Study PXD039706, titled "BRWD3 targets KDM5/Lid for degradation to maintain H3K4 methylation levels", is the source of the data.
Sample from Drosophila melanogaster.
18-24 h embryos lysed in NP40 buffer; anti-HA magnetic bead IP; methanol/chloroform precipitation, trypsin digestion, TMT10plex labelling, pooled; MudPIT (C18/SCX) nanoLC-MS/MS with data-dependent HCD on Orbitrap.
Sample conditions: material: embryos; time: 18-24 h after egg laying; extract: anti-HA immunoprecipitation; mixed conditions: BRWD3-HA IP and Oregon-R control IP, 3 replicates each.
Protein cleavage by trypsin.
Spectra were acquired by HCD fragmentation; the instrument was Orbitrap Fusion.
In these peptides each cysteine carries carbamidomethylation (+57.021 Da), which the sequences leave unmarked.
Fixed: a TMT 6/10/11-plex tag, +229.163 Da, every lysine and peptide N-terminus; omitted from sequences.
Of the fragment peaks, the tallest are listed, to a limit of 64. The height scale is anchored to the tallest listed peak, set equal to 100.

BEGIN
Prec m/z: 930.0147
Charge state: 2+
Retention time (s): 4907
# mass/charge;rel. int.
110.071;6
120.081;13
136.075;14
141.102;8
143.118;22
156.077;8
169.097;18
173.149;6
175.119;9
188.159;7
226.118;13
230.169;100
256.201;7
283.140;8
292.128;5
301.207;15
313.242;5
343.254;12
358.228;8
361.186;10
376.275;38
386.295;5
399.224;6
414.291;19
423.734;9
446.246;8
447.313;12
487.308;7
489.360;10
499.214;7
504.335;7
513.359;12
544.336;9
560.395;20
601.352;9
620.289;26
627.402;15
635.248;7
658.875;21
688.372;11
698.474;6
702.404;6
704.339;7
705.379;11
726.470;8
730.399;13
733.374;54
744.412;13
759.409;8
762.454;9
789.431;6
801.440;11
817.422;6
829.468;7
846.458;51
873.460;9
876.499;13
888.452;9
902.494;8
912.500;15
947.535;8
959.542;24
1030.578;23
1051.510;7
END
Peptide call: SELEAEYLATFK
Estimated confidence: very likely
Other possibilities: -
Elemental formula: C80[13C]8H137N15[15N]2O26
Error: +1.0 ppm
Share of listed intensity explained: 24%
Bonds covered: 6 of 11
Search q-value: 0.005
Protein match: Sorting nexin 6, isoform B (Snx6, M9NDI3)
Residues: 169-180
Species: Drosophila melanogaster
Observed mass: 1858.015 Da
Assigned peaks:
- 120.08: F immonium
- 136.08: Y immonium
- 230.17: whole tag
- 376.28: y1
- 446.25: b2
- 688.37: b4
- 759.41: b5
- 888.45: b6
- 1051.51: b7